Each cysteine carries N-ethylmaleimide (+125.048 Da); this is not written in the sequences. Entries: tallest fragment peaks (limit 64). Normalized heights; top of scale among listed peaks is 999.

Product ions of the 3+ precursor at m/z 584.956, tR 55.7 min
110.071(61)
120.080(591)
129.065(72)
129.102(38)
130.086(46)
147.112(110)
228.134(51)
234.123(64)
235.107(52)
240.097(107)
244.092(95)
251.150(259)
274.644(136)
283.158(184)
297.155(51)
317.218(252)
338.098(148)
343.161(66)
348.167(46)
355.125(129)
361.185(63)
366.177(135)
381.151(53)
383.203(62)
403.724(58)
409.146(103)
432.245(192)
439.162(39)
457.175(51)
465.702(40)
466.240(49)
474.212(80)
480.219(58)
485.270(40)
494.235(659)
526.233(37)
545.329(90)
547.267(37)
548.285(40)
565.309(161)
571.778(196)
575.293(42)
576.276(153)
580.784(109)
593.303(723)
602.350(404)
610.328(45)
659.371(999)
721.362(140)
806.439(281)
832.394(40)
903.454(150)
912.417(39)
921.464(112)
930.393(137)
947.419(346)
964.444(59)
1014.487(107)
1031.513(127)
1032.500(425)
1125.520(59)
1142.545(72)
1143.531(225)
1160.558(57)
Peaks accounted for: 147.112 (y1), 317.218 (y3), 432.245 (y4), 545.329 (y5), 602.350 (y6), 659.371 (y7), 806.439 (y8), 403.724 (y8²⁺), 921.464 (y9), 1032.500 (y10), 1160.558 (y11), 580.784 (y11²⁺), 251.150 (b2), 366.177 (b3), 494.235 (b4), 593.303 (b5), 297.155 (b5²⁺), 721.362 (b6), 361.185 (b6²⁺), 832.394 (b7), 947.419 (b8), 474.212 (b8²⁺), 129.102 (y1-H2O), 130.086 (y1-NH3), 903.454 (y9-H2O), 1014.487 (y10-H2O), 1142.545 (y11-H2O), 1143.531 (y11-NH3), 571.778 (y11-H2O²⁺), 348.167 (b3-H2O), 575.293 (b5-H2O), 576.276 (b5-NH3), 930.393 (b8-NH3), 465.702 (b8-NH3²⁺), 466.240 (a4), 565.309 (a5), 228.134 (int(QV)), 240.097 (int(QQ(-17.03))), 244.092 (int(DQ)), 343.161 (int(DQV)), 355.125 (int(QQ(-17.03)D)), 381.151 (int(HDQ)), 480.219 (int(HDQV)), 110.071 (imm H), 120.080 (imm F)
Interpretation: LHDQVQQ(-17.03)DFGGLDGLK, 90%
Molecular formula: C77H117N21O26
Monoisotopic mass: 1751.8479 Da
Intensity explained: 86%
Neutral mass: 1751.846 Da
Order not shown by the fragments: L1-H2, G14-L15

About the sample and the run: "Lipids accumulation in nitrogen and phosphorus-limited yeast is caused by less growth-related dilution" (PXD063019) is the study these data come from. Organisms in this study: Yarrowia lipolytica and Rhodotorula toruloides. Proteins were proteolysed with trypsin. The spectra were recorded with HCD fragmentation.